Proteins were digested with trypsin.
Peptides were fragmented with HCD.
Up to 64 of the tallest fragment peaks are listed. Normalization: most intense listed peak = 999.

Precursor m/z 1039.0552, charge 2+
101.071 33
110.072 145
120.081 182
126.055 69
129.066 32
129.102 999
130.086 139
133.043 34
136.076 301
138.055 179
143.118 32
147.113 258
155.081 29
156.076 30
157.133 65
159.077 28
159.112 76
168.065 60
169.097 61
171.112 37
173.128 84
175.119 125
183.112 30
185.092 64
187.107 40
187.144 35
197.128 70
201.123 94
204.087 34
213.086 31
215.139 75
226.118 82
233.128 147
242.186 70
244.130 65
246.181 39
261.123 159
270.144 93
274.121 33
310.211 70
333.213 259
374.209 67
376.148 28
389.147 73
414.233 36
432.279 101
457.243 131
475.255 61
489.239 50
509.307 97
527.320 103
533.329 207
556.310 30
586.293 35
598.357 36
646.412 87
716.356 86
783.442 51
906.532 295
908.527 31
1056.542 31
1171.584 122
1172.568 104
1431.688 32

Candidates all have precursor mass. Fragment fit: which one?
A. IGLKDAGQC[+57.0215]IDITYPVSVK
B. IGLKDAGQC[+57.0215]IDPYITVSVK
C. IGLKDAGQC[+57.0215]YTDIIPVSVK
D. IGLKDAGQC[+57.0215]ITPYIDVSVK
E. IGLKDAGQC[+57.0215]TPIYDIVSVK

Candidate B, IGLKDAGQC[+57.0215]IDPYITVSVK.

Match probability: 99%
Ion assignments: immonium Q 101.071 | y1-H2O 129.102 | y1-NH3 130.086 | immonium C(cam) 133.043 | immonium Y 136.076 | a2 143.118 | y1 147.113 | b2 171.112 | y2 246.181 | y3 333.213 | internal-PYI 374.209 | internal-DPY 376.148 | internal-C[+57.0215]ID 389.147 | internal-GLKD 414.233 | y4 432.279 | internal-PYIT 475.255 | b5-H2O 509.307 | b5 527.320 | y5 533.329 | b11++ 586.293 | b6 598.357 | y6 646.412 | b13++ 716.356 | b8 783.442 | y8 906.532 | b10 1056.542 | b11 1171.584 | b13 1431.688